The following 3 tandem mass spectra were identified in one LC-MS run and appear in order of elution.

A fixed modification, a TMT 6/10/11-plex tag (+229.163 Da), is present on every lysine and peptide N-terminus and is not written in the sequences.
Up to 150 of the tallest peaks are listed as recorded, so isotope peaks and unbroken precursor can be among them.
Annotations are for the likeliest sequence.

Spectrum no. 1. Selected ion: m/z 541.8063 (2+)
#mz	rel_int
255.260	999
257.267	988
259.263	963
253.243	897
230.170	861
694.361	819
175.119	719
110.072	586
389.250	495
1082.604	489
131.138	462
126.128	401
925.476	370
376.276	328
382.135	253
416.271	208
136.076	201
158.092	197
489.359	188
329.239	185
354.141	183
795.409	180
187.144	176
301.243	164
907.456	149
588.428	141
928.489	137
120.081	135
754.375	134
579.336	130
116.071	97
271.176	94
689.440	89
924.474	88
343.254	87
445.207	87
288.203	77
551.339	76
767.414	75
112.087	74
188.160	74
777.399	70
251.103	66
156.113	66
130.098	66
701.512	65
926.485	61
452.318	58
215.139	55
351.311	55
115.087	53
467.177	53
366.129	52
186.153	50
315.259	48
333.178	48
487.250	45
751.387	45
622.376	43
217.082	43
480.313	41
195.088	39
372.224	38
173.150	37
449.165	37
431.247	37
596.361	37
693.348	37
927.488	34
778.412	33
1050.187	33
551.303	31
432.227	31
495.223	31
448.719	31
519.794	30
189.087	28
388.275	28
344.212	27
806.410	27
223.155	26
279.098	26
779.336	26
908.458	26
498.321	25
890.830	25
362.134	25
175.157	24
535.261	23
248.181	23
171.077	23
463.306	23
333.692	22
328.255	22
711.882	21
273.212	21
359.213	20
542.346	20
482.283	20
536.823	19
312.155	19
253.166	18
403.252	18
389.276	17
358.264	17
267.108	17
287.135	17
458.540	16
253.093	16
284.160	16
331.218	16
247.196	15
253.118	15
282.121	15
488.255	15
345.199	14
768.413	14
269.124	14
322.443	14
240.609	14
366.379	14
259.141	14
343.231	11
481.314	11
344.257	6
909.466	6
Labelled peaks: 175.12: y1 | 288.20: y2 | 389.25: y3 | 754.38: y6 | 329.24: b1 | 416.27: b2 | 579.34: b3 | 694.36: b4 | 795.41: b5 | 158.09: y1-NH3 | 271.18: y2-NH3 | 372.22: y3-NH3 | 487.25: y4-NH3 | 777.40: b5-H2O | 301.24: a1 | 388.28: a2 | 551.34: a3 | 767.41: a5 | 1082.60: precursor | 366.13: internal-SYD | 467.18: internal-SYDT | 112.09: Imm-R-NH3 | 136.08: Imm-Y | 230.17: cleaved tag | 126.13: reporter ion | 131.14: reporter ion | 488.26: y4-NH3 isotope | 768.41: a5 isotope
Proposed sequence: VSYDTLR [fairly confident, 85%]; alternatively something else [doubtful, 15%]
Mods: only the fixed ones
Share of listed intensity explained: 41%
From protein: Fasciclin-like arabinogalactan protein 17 (KIW84_031157, A0A9D5AX43)
Stretches of unproven order: none

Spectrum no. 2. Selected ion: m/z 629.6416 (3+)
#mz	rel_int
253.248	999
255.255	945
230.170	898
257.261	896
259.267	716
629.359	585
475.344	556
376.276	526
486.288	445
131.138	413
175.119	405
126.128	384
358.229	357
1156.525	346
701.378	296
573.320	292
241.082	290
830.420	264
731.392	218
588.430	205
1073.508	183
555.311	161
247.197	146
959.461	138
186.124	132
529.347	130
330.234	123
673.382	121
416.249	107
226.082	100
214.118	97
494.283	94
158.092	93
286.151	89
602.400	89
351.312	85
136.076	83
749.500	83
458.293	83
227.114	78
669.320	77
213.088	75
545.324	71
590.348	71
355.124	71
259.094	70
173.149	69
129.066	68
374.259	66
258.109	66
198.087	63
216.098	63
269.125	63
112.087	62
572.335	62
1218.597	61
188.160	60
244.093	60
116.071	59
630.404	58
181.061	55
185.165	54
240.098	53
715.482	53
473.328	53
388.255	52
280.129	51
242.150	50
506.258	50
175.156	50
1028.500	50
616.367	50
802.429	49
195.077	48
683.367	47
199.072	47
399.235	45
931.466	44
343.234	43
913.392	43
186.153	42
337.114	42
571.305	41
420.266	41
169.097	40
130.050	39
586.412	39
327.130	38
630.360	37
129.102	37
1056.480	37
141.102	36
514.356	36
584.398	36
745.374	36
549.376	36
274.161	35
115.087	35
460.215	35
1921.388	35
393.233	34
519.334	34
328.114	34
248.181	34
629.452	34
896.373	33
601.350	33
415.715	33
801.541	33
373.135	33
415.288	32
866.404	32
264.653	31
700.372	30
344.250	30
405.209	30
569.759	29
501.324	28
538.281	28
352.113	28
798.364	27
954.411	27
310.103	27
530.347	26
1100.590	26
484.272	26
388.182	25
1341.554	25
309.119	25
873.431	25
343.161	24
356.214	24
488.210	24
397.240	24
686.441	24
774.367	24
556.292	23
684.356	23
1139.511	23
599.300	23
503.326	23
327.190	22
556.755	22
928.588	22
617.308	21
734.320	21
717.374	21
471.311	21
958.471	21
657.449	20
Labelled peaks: 175.12: y1 | 405.21: y3 | 506.26: y4 | 669.32: y5 | 798.36: y6 | 913.39: y7 | 1156.53: y9 | 416.25: b1 | 616.37: b3 | 731.39: b4 | 1218.60: b8 | 158.09: y1-NH3 | 286.15: y2-H2O | 388.18: y3-NH3 | 896.37: y7-NH3 | 569.76: y9-H2O(2+) | 1341.55: y11-NH3 | 388.26: a1 | 112.09: Imm-R-NH3 | 136.08: Imm-Y | 230.17: cleaved tag | 126.13: reporter ion | 131.14: reporter ion
Proposed sequence: WISDSRDEYTTER [fairly confident, 90%]
Mods: only the fixed ones
Share of listed intensity explained: 22%
From protein: Succinate dehydrogenase [ubiquinone] iron-sulfur subunit, mitochondrial (KIW84_035142, A0A9D4Y0G3)
Stretches of unproven order: I2-S3, S5-R6, T11-E12

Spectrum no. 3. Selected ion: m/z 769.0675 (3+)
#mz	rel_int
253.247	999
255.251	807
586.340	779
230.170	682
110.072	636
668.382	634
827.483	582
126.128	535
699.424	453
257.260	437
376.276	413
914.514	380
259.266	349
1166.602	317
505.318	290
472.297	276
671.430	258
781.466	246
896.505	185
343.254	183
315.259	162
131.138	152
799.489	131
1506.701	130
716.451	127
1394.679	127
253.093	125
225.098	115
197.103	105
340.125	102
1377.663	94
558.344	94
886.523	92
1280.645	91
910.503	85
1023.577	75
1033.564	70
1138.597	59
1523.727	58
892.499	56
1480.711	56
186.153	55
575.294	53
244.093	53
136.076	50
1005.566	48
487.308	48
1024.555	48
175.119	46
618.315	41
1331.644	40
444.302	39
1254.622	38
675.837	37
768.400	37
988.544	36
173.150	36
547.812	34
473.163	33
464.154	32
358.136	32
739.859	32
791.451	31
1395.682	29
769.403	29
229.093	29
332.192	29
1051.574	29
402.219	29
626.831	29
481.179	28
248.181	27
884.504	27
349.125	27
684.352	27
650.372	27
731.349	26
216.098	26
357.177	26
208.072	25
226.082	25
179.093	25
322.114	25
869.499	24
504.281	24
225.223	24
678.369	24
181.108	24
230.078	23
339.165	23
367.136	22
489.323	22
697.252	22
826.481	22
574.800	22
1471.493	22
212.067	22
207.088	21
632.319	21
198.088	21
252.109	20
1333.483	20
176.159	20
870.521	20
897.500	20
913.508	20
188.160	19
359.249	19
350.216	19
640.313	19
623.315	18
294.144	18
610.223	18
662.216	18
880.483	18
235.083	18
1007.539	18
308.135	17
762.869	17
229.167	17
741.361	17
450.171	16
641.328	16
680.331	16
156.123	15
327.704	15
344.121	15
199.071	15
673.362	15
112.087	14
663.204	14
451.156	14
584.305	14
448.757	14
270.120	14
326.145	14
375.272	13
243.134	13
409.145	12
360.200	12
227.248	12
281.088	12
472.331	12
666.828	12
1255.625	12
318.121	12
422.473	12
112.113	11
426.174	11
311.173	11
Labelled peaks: 376.28: y1 | 505.32: y2 | 668.38: y3 | 781.47: y4 | 910.50: y5 | 1024.56: y6 | 1138.60: y7 | 343.25: b1 | 472.30: b2 | 586.34: b3 | 699.42: b4 | 827.48: b5 | 914.51: b6 | 1051.57: b7 | 1166.60: b8 | 1280.65: b9 | 1394.68: b10 | 1523.73: b11 | 359.25: y1-NH3 | 487.31: y2-H2O | 650.37: y3-H2O | 892.50: y5-H2O | 618.32: y8-H2O(2+) | 896.51: b6-H2O | 1033.56: b7-H2O | 574.80: b8-H2O(2+) | 575.29: b8-NH3(2+) | 1377.66: b10-NH3 | 1506.70: b11-NH3 | 315.26: a1 | 444.30: a2 | 558.34: a3 | 671.43: a4 | 799.49: a5 | 886.52: a6 | 1023.58: a7 | 197.10: internal-SH-CO | 198.09: internal-QS-H2O | 207.09: internal-SH-H2O | 216.10: internal-QS | 225.10: internal-SH | 226.08: internal-EN-H2O | 229.09: internal-NN | 230.08: internal-DN | 243.13: internal-EI | 244.09: internal-EN | 253.09: internal-HD | 322.11: internal-SHD-H2O | 339.17: internal-ENL-H2O | 340.13: internal-SHD | 344.12: internal-DNN | 357.18: internal-ENL | 358.14: internal-NNE | 367.14: internal-HDN | 473.16: internal-DNNE | 481.18: internal-HDNN | 110.07: Imm-H | 136.08: Imm-Y | 230.17: cleaved tag | 126.13: reporter ion | 131.14: reporter ion | 897.50: b6-H2O isotope | 1395.68: b10 isotope
Proposed sequence: IENLQSHDNNEIYEK selected as M+1 [fairly confident, 90%]
Mods: only the fixed ones
Share of listed intensity explained: 68%
Stretches of unproven order: none

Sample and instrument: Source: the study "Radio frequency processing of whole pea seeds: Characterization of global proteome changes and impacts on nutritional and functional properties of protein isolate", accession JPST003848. Sample source (organism): Lathyrus oleraceus subsp. oleraceus. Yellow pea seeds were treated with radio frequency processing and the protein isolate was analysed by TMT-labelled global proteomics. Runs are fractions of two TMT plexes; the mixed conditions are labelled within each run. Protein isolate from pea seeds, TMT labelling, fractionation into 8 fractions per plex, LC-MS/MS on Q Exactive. Protease used: trypsin. MS used: Q Exactive.